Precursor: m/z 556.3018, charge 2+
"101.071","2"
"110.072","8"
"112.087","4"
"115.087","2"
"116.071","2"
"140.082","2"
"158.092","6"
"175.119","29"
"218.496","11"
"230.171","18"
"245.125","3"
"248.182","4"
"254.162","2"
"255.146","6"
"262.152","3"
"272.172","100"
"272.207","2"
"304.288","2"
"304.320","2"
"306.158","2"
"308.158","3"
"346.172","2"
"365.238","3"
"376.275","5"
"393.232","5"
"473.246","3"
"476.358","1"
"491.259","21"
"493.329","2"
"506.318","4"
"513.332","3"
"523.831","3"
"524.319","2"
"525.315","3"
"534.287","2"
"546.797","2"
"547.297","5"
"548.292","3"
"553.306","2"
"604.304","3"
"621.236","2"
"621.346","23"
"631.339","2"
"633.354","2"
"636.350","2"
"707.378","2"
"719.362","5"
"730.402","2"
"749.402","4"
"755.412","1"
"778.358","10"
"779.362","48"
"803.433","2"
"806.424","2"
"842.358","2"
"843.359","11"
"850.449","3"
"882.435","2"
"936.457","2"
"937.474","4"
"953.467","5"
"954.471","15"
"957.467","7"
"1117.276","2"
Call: (+229.16)-YLDQTSR
Reliability: very high, 99%
Runners-up: n/a
Modifications: a TMT 6/10/11-plex tag on the N-terminus
Error: +1.6 ppm
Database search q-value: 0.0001
Order not shown by the fragments: none
Peak annotations: 101.071 = imm. Q, 112.087 = imm. R-NH3, 158.092 = y1-NH3, 175.119 = y1, 230.171 = tag ion, 245.125 = y2-NH3, 262.152 = y2, 346.172 = y3-NH3, 365.238 = a1, 393.232 = b1, 473.246 = y4-H2O, 491.259 = y4, 506.318 = b2, 547.297 = p-H2O^2+, 621.346 = b3, 719.362 = y6, 749.402 = b4, 850.449 = b5, 937.474 = b6

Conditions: Taxonomy: Rattus norvegicus. Experimental condition: material: adenohypophysis; multiplexed conditions: negative control and GnRH (gonadorelin) treated. Peptides were generated by digestion with trypsin. The instrument was Q Exactive HF, and the fragmentation method was HCD.